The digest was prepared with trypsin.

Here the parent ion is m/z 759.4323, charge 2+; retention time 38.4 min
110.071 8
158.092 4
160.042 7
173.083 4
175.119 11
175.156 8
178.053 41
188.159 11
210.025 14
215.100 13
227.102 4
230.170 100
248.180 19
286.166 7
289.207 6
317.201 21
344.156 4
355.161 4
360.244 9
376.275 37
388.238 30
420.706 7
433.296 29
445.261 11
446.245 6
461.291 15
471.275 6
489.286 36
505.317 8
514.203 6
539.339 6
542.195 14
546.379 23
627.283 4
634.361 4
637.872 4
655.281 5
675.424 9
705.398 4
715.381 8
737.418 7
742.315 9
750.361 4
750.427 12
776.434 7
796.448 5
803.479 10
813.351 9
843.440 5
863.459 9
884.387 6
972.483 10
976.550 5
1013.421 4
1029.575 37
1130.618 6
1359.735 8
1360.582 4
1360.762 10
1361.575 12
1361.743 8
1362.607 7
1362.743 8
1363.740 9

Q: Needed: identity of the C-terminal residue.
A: Residue: lysine (K).

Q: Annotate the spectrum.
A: 376.275 -> y1, 433.296 -> y2, 546.379 -> y3, 675.424 -> y4, 803.479 -> y5, 1029.575 -> y7, 1130.618 -> y8, 317.201 -> b1, 388.238 -> b2, 489.286 -> b3, 715.381 -> b5, 843.440 -> b6, 972.483 -> b7, 471.275 -> b3-H2O, 289.207 -> a1, 360.244 -> a2, 461.291 -> a3, 750.427 -> precursor-H2O 2+, 355.161 -> PEQ internal, 230.170 -> whole tag

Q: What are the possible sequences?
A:
- [+229.1629]-SATPEQELGK[+229.1629] [99%]